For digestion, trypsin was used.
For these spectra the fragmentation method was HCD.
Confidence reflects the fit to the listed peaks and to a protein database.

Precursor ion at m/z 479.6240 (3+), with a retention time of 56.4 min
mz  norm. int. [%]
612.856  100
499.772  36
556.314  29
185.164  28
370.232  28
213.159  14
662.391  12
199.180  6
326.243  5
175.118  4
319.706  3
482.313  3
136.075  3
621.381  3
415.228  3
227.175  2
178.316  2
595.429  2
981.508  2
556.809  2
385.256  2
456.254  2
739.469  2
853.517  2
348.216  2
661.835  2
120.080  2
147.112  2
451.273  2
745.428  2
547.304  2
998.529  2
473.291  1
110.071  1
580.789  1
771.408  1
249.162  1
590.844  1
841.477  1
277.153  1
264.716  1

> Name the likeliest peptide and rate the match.
LVLISGN[+0.9840]TPPLRR
Confidence: 0.98

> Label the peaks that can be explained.
175.118: y1+; 185.164: a2+; 199.180: internal LI-CO; 213.159: b2+; 227.175: internal LI; 319.706: y5++; 326.243: b3+; 370.232: y6++; 456.254: y8++; 499.772: y9++; 547.304: y10-H2O++; 556.314: y10++; 612.856: y11++; 621.381: y5-NH3+; 662.391: y12++; 981.508: y9-NH3+; 998.529: y9+